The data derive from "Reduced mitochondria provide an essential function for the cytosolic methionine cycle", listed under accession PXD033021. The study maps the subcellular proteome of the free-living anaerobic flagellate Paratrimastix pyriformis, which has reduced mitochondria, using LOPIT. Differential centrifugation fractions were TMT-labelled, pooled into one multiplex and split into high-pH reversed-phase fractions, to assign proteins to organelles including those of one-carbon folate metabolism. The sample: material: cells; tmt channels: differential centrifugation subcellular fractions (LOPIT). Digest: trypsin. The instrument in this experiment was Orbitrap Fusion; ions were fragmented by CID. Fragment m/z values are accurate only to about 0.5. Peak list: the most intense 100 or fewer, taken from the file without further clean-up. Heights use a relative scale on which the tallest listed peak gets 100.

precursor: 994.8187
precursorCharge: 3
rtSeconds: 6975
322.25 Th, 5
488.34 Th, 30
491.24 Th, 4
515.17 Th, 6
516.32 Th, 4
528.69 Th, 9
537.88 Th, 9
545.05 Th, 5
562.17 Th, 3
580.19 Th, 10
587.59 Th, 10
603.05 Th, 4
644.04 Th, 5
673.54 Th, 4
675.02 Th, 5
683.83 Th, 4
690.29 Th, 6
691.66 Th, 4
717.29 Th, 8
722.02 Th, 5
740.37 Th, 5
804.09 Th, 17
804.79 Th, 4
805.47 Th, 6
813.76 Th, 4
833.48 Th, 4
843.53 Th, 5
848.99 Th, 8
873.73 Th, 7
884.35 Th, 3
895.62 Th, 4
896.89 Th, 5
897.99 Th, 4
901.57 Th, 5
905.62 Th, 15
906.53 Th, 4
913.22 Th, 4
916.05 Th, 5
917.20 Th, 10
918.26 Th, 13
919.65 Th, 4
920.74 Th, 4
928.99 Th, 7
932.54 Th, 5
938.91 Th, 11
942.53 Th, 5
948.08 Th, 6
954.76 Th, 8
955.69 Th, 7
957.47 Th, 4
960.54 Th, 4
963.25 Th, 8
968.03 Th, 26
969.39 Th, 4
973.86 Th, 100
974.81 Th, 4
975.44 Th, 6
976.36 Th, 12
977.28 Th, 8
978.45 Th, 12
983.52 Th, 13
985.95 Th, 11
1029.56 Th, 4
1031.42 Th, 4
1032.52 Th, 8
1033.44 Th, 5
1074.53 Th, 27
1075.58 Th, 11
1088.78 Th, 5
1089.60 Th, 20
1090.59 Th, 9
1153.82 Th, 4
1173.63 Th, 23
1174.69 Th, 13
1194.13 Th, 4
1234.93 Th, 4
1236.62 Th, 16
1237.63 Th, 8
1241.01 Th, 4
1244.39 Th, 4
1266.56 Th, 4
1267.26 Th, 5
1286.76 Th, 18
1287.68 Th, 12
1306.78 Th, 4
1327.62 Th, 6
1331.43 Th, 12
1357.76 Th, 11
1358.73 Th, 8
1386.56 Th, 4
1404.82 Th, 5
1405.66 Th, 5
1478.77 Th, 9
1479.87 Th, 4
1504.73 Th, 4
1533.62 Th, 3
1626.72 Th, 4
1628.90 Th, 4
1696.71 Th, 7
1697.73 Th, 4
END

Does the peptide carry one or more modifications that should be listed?
Yes, modified as follows: a TMT 6/10/11-plex tag on the N-terminus and oxidation on M12.

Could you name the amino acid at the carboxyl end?
R = arginine.

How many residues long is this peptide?
It has 24 residues.

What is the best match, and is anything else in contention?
{"[+229.1629]-FNAQNNGVVLAM[+15.9949]NQFGDLSHEEFR": "high"}

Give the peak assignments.
y2 322.25 | y4 580.19 | y5 717.29 | y7 917.20 | y8 1032.52 | y9 1089.60 | y10 1236.62 | y12 1478.77 | y14 1696.71 | y14 2+ 848.99 | y15 2+ 905.62 | b2 491.24 | b4 690.29 | b6 918.26 | b7 975.44 | b7 2+ 488.34 | b8 1074.53 | b8 2+ 537.88 | b9 1173.63 | b10 1286.76 | b11 1357.76 | b12 1504.73 | b16 2+ 976.36 | b21 2+ 1266.56 | b22 2+ 1331.43 | b23 2+ 1404.82 | b7-H2O 957.47 | b8 isotope 1075.58 | y9 isotope 1090.59 | b9 isotope 1174.69 | y10 isotope 1237.63 | b10 isotope 1287.68 | b11 isotope 1358.73 | y12 isotope 1479.87 | y14 isotope 1697.73

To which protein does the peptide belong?
Cysteine proteinase 3 (PAPYR_4422, A0ABQ8UKC4), residues 59 to 82.

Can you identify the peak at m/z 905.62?
m/z 905.62 corresponds to y15 2+, i.e. the last 15 residues (LAMNQFGDLSHEEFR), charge 2+.